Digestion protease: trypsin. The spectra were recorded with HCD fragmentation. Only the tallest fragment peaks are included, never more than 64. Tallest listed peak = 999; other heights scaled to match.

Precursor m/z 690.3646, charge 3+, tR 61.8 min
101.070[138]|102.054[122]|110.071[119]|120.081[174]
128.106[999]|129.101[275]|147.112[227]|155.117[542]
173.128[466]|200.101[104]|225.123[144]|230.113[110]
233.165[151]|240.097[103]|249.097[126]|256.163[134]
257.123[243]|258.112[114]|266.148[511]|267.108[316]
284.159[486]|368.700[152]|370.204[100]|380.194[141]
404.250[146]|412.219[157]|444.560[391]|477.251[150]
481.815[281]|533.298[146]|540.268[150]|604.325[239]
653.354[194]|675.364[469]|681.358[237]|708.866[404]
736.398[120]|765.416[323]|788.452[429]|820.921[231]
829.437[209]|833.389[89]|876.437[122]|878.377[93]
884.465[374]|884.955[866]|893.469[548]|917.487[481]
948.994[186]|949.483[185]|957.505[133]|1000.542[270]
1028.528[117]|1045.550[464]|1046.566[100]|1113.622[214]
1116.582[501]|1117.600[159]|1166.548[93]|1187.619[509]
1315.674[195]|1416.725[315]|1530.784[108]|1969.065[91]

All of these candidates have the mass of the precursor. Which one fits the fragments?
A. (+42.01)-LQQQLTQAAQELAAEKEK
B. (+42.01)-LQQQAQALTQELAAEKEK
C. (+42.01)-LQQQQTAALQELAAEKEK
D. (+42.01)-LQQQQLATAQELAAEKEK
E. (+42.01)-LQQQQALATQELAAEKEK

A: (+42.01)-LQQQLTQAAQELAAEKEK. Matched b and y ions stand at 21 for A, 15 for B, 15 for C, 16 for D and 15 for E.

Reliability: 0.99
Assigned peaks: 147.112: y_1, 404.250: y_3, 533.298: y_4, 604.325: y_5, 675.364: y_6, 788.452: y_7, 917.487: y_8, 1045.550: y_9, 1116.582: y_10, 1187.619: y_11, 1315.674: y_12, 1416.725: y_13, 708.866: y_13^2, 765.416: y_14^2, 829.437: y_15^2, 893.469: y_16^2, 957.505: y_17^2, 284.159: b_2, 412.219: b_3, 540.268: b_4, 653.354: b_5, 129.101: y_1-H2O, 1028.528: y_9-NH3, 820.921: y_15-NH3^2, 884.465: y_16-H2O^2, 884.955: y_16-NH3^2, 948.994: y_17-NH3^2, 266.148: b_2-H2O, 736.398: b_6-H2O, 128.106: a_1, 256.163: a_2, 200.101: internal QA, 230.113: internal TQ, 257.123: internal QQ, 370.204: internal QQL, 101.070: immonium Q, 102.054: immonium E